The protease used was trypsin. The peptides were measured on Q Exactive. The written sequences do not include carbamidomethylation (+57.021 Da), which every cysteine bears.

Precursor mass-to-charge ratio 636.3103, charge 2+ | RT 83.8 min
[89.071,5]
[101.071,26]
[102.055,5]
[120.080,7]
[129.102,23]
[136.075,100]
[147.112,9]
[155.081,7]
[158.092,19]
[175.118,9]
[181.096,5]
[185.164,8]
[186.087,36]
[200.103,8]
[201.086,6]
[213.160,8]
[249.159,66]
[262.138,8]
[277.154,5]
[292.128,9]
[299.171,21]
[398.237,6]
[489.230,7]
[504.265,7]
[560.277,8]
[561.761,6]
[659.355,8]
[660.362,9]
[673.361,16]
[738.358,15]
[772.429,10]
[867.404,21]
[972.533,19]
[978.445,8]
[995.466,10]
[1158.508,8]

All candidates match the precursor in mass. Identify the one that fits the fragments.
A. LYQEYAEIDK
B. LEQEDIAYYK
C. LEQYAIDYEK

Best fit: A
b and y ions that find a matching peak: 8 for A, 2 for B and 3 for C.

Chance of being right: 0.99
Peak identities: {"imm Y": 136.075, "a2": 249.159, "imm Q": 101.071, "y1-18": 129.102, "y7": 867.404, "y6": 738.358, "y8": 995.466, "YQ internal": 292.128, "y1": 147.112, "y9": 1158.508, "y2": 262.138, "y8-17": 978.445, "y8-18(2+)": 489.230, "y4": 504.265, "AE internal": 201.086, "b2": 277.154, "imm E": 102.055}